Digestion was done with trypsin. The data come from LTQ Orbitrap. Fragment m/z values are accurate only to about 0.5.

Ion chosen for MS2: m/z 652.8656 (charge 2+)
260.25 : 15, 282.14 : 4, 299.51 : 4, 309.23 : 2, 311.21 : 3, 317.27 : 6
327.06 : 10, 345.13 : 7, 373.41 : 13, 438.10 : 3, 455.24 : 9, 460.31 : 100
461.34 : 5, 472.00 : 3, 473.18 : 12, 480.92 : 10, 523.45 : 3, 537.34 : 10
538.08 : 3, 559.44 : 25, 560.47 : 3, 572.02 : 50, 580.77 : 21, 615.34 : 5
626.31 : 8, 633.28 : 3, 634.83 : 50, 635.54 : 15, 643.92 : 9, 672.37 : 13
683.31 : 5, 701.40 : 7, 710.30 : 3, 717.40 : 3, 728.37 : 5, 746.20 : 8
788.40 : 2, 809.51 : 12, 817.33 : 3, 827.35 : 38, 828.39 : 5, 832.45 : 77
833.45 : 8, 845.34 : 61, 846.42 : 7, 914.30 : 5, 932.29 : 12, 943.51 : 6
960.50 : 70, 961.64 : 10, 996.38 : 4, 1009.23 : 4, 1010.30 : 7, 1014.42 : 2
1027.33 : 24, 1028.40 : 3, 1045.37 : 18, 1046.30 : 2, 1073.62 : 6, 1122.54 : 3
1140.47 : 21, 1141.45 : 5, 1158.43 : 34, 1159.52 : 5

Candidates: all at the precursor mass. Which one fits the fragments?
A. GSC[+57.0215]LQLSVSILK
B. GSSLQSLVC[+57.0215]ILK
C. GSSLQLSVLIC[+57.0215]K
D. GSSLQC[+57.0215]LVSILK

Answer: D (GSSLQC[+57.0215]LVSILK).

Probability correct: 99%
Interpreted peaks: 460.31 = y4, 832.45 = y7, 960.50 = y8, 845.34 = b8, 572.02 = y10-H2O++, 827.35 = b8-H2O, 1158.43 = b11, 559.44 = y5, 1027.33 = b10-H2O, 580.77 = y10++, 1140.47 = b11-H2O, 1045.37 = b10, 260.25 = y2, 672.37 = y6, 373.41 = y3, 473.18 = b5, 932.29 = b9, 537.34 = y9++, 480.92 = y8++, 961.64 = y8 iso1, 327.06 = b4-H2O, 455.24 = b5-H2O, 643.92 = prec-H2O++, 746.20 = b7, 833.45 = y7 iso1, 345.13 = b4, 846.42 = b8 iso1, 943.51 = y8-NH3, 1073.62 = y9, 317.27 = a4, 1159.52 = b11 iso1, 461.34 = y4 iso1, 728.37 = b7-H2O, 914.30 = b9-H2O, 633.28 = b6, 817.33 = a8, 560.47 = y5 iso1, 1046.30 = b10 iso1